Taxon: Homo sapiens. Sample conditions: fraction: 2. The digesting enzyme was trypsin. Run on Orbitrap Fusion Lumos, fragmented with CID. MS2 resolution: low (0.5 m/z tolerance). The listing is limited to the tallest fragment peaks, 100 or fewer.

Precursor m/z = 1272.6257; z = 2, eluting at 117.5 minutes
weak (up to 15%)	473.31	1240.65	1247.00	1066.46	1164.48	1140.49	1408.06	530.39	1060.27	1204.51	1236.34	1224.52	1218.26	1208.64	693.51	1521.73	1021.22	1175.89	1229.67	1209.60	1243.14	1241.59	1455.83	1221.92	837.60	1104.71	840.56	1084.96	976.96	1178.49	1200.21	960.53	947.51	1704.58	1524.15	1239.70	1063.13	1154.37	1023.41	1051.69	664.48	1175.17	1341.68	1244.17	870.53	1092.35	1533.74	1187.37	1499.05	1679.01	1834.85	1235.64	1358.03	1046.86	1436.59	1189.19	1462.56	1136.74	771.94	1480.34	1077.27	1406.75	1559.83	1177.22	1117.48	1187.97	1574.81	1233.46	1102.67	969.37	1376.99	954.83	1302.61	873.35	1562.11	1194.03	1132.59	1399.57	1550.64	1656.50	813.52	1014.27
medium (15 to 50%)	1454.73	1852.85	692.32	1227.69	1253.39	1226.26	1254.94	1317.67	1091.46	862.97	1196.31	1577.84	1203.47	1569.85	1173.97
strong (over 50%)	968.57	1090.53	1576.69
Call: (tmt)-EFGEPWDLNSGDGAFYGPK(tmt)
Conf.: 0.99
Molecular formula: C112[13C]8H168N24[15N]2O35
Calculated monoisotopic mass: 2543.2374 Da
Precursor mass error: -0.2 ppm
Explained intensity: 43%
From protein: Threonine--tRNA ligase, mitochondrial (TARS2, Q9BW92)
Residues: 521-539
Neutral mass: 2543.237 Da
Peaks accounted for: 968.57 y7, 1090.53 b7, 1576.69 b12, 1454.73 y12, 1852.85 y15, 692.32 b4, 1227.69 y10, 1317.67 b9, 1091.46 b7 M+1, 1577.84 b12 M+1, 1203.47 b8, 1569.85 y13, 473.31 y2, 1140.49 y9, 530.39 y3, 1204.51 b8 M+1, 1455.83 y12 M+1, 840.56 y5, 947.51 a6, 1341.68 y11